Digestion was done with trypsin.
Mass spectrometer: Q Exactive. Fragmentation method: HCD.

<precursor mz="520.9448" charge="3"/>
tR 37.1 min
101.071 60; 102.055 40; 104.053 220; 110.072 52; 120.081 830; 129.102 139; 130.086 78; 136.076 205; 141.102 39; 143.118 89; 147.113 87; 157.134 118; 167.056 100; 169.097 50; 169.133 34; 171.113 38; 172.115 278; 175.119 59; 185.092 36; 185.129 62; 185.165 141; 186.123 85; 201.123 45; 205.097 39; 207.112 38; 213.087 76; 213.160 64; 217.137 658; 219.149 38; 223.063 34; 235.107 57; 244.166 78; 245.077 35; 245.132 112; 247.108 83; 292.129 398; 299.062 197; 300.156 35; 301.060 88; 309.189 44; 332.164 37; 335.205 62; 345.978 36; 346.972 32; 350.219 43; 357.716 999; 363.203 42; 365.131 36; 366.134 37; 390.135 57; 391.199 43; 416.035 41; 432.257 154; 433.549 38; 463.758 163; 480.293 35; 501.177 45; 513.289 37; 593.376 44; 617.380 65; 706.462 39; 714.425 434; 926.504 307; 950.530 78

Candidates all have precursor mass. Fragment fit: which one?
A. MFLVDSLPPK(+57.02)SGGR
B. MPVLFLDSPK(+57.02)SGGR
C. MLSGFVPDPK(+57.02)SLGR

Best fit: C

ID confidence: high
Peak annotations: immonium M (104.053) | immonium F (120.081) | int. LG-CO (143.118) | int. LG (171.113) | y1 (175.119) | int. PD-CO (185.092) | int. LS (201.123) | int. GF (205.097) | int. PD (213.087) | a2 (217.137) | b2 (245.132) | int. SGF (292.129) | y5++ (309.189) | b3 (332.164) | y6++ (357.716) | int. SGFV (391.199) | y4 (432.257) | y8++ (463.758) | y9++ (513.289) | y6 (714.425) | y8 (926.504)